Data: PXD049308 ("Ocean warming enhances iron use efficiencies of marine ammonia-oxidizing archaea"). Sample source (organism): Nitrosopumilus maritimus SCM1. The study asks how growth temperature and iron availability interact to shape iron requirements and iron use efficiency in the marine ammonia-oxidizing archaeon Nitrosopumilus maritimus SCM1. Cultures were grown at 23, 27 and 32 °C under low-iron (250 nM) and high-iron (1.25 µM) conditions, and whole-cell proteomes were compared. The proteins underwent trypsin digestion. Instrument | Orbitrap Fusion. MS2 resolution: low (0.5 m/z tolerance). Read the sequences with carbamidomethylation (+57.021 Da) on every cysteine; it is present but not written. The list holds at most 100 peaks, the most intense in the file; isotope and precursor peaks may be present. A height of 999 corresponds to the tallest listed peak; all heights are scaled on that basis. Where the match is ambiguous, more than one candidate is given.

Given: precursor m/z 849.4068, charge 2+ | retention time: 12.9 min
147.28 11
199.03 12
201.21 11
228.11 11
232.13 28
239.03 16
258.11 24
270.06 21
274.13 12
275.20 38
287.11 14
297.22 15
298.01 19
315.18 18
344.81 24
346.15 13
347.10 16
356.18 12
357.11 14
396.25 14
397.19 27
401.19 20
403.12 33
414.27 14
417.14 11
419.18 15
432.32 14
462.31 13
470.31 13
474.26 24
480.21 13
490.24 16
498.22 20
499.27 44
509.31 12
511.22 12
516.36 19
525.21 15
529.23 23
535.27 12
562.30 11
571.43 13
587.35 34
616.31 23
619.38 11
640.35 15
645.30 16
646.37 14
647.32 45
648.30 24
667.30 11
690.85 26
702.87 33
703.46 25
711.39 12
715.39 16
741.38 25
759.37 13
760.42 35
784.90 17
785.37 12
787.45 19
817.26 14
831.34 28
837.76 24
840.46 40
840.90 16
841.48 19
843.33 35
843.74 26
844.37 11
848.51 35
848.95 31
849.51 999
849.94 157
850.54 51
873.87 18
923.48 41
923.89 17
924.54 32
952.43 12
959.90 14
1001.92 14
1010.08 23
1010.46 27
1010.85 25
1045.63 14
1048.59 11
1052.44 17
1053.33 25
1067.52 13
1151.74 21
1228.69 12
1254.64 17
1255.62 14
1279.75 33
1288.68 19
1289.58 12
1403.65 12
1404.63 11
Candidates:
1) ESTTGAVEYIGKDDGR - 99%
Mods: none | Chemical formula: C70H112N20O29 | Theoretical neutral mass: 1696.7904 Da | Explained intensity: 15% | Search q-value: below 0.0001
Fragment annotation: b2-H2O 199.03, y2 232.13, y3 347.10, b4-H2O 401.19, b4 419.18, y4 462.31, b6-H2O 529.23, y12++ 640.35, y6 647.32, y6 13C 648.30, y13++ 690.85, y14++ 741.38, y7 760.42, y15++ 784.90, precursor-H2O++ 840.46, y8 923.48, y9 1052.44, y10 1151.74, y12 1279.75